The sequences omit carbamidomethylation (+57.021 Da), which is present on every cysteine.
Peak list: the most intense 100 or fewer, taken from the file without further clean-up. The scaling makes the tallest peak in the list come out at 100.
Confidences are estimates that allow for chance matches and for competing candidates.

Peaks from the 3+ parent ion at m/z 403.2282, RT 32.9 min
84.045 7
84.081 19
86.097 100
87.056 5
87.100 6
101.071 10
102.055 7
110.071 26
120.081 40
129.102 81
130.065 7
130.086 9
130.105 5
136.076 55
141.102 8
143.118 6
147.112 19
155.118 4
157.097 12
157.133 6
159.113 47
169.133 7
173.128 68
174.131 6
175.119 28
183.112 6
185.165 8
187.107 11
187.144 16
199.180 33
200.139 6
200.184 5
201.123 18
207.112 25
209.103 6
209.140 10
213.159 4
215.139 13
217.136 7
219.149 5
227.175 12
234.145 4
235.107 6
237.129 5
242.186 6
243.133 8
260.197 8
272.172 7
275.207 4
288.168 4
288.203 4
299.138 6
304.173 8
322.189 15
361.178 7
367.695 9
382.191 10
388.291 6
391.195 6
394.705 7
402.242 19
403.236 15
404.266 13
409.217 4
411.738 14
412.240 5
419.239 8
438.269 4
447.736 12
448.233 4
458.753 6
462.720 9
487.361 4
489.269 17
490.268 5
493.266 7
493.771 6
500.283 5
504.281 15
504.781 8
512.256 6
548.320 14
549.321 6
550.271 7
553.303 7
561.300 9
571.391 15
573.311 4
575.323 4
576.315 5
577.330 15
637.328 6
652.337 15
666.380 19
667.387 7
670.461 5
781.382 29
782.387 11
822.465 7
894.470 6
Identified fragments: y1 (175.119) | y3 (361.178) | y4 (489.269) | y5 (652.337) | y6 (781.382) | y6++ (391.195) | y7 (894.470) | y7++ (447.736) | y8++ (504.281) | b2 (201.123) | y6-H2O++ (382.191) | b2-H2O (183.112) | a2 (173.128) | imm E-H2O (84.045) | imm K-NH3 (84.081) | imm L/I (86.097) | imm E (102.055) | imm Y (136.076) | imm L/I 13C (87.100) | a2 13C (174.131) | y8++ 13C (504.781) | y6 13C (782.387)
Best hit: TVLIEYKGER
Chance of being right: 99%
Formula: C54H90N14O17; Bonds covered: 7 of 9; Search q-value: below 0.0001; Protein: Sulfatase N-terminal domain-containing protein (A0A7M6UCQ7); Protein positions: 380-389; Taxon: Nasonia vitripennis; Order taken from the database: T1-V2, G8-E9
Probable co-eluting peptide: HALPPGFVLKK, 3+, precursor 402.92. Ions: y1 (147.112) | b2 (209.103) | y2 (275.207) | b3 (322.189) | y3 (388.291) | b4 (419.239) | y4 (487.361) | b6 (573.311)

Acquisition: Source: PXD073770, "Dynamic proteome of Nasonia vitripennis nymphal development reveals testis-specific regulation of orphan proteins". This one is from Nasonia vitripennis. The protein sample was treated with trypsin for digestion. Note that the instrument was Q Exactive HF.